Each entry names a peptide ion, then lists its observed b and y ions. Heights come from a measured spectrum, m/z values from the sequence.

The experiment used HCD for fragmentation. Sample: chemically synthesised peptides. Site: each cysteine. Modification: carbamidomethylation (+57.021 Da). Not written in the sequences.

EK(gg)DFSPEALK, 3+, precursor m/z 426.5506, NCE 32
147.113 <2500> (y1)
260.197 <1800> (y2)
279.168 <5000> (y5^2+)
322.684 <200> (y6^2+)
331.234 <3701> (y3)
372.188 <600> (b2)
460.277 <2800> (y4)
487.215 <800> (b3)
557.329 <9999> (y5)
634.283 <400> (b4)
644.361 <1500> (y6)
721.315 <300> (b5)
791.430 <200> (y7)
906.457 <300> (y8)

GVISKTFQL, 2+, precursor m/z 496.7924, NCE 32
132.102 <2500> (y1)
157.097 <3999> (b2)
260.160 <1100> (y2)
270.181 <700> (b3)
357.213 <400> (b4)
407.229 <600> (y3)
418.747 <400> (y7^2+)
508.277 <700> (y4)
586.356 <600> (b6)
636.372 <2700> (y5)
723.404 <9999> (y6)
733.424 <600> (b7)
836.488 <4899> (y7)
861.483 <400> (b8)

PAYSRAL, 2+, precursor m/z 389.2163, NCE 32
132.102 <100> (y1)
169.097 <1500> (b2)
288.150 <100> (b5^2+)
359.240 <200> (y3)
446.272 <1400> (y4)
609.336 <6098> (y5)
680.373 <9999> (y6)